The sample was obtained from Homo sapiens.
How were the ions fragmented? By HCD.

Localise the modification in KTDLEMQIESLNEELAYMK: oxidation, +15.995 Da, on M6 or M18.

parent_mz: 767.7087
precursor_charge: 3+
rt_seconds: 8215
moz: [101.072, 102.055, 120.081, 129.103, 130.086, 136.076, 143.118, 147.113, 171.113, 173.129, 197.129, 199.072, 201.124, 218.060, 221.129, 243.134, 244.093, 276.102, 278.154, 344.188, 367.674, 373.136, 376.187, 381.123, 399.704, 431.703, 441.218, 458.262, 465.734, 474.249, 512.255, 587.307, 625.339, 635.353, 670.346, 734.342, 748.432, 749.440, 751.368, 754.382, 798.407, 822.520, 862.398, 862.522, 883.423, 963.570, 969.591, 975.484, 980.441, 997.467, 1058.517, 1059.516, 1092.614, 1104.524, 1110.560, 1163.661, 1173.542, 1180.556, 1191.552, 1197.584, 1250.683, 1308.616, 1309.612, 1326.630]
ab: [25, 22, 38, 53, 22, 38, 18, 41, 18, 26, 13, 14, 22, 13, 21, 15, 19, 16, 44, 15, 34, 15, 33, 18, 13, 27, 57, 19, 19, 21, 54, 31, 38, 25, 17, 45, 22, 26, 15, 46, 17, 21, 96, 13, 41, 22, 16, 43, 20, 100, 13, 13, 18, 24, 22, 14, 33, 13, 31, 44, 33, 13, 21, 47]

Fits M6, not M18: y3 at 441.218, b7 at 862.398 and y8 at 997.467. Answer: M6 (KTDLEM[Oxidation]QIESLNEELAYMK).

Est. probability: 99%
Labelled peaks:
Imm-Q 101.072
Imm-E 102.055
y1-18 129.103
y1-17 130.086
Imm-Y 136.076
y1 147.113
internal SL-28 173.129
internal SL 201.124
internal LE 243.134
internal NE 244.093
internal M[Oxidation]Q 276.102
y2 278.154
b6(2+) 367.674
internal NEE 373.136
b7(2+) 431.703
y3 441.218
b4 458.262
y4 512.255
b5 587.307
y5 625.339
b6-64 670.346
b6 734.342
y6 754.382
b7 862.398
y7 883.423
b8 975.484
y8-17 980.441
y8 997.467
b9 1104.524
y9 1110.560
b10-18 1173.542
y10-17 1180.556
b10 1191.552
y10 1197.584
y11-18 1308.616
y11-17 1309.612
y11 1326.630